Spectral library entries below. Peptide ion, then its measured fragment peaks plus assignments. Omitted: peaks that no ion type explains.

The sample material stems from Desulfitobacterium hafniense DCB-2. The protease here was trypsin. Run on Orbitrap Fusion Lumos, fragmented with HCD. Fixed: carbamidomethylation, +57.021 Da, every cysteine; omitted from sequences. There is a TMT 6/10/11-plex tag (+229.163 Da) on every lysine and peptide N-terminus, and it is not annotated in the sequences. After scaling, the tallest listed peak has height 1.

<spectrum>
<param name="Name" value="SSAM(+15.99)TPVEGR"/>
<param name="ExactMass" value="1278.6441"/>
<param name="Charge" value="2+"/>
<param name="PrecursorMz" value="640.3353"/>
<MZ>112.088 158.094 175.121 215.116 230.172 232.142 289.210 317.205 326.174 344.160 361.186 376.243 404.238 447.281 475.276 540.282 557.309 608.335 622.313 658.357 659.362 723.361 741.395 812.432 855.485 899.465 984.527</MZ>
<RelativeIntensity>0.02 0.06 0.09 0.03 0.12 0.23 0.04 0.05 0.03 0.02 0.01 0.06 0.05 0.05 0.07 0.04 0.26 1.00 0.02 0.04 0.13 0.04 0.03 0.03 0.04 0.06 0.06</RelativeIntensity>
<annotation>"Imm-R-NH3" "y(1)-NH3" "y(1)" "y(2)-NH3" "intact tag" "y(2)" "a(1)" "b(1)" "internal PVE" "y(3)-NH3" "y(3)" "a(2)" "b(2)" "a(3)" "b(3)" "y(5)-NH3" "y(5)" "prec-CH4SO(2+)" "b(4)" "y(6)" "b(5)-CH4SO" "b(5)" "y(7)-CH4SO" "y(8)-CH4SO" "b(7)-CH4SO" "y(9)-CH4SO" "b(8)-CH4SO"</annotation>
</spectrum>
Chance of being right: 0.99